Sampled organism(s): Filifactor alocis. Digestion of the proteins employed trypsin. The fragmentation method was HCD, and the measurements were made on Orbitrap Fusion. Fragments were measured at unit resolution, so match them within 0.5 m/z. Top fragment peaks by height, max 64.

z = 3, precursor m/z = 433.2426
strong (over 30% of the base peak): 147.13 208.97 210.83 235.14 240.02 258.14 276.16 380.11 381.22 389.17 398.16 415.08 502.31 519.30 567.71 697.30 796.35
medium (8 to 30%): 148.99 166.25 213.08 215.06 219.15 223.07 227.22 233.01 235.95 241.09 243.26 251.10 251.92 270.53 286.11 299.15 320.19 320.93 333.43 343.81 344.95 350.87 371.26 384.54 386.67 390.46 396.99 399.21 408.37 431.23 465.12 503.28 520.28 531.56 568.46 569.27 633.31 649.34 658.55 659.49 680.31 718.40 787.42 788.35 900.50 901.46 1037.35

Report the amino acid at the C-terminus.
Lysine, written K.

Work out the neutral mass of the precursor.
1296.706 Da, where the mass equals 3 times (m/z − 1.00728).

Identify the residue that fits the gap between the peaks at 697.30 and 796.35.
The residue matching the gap of 99.05 is valine (V), residue mass 99.07.

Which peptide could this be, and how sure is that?
1. YPHIEGVLLEK	confident, 99%

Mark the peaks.
502.31 y4; 147.13 y1; 389.17 y3; 258.14 y2-H2O; 519.30 y9++; 276.16 y2; 398.16 b3; 380.11 b3-H2O; 796.35 b7; 567.71 y10++; 697.30 b6; 900.50 y8; 320.93 b5++ or y6-H2O++; 503.28 y4 iso1; 233.01 a2; 371.26 y3-H2O; 787.42 y7

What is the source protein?
pyridoxal kinase (HMPREF0389_00428, D6GS72), residues 267 to 277.

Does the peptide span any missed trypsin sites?
No missed sites.

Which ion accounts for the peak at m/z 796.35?
Peak at m/z 796.35, assigned b7: the first 7 residues (YPHIEGV), charge 1+.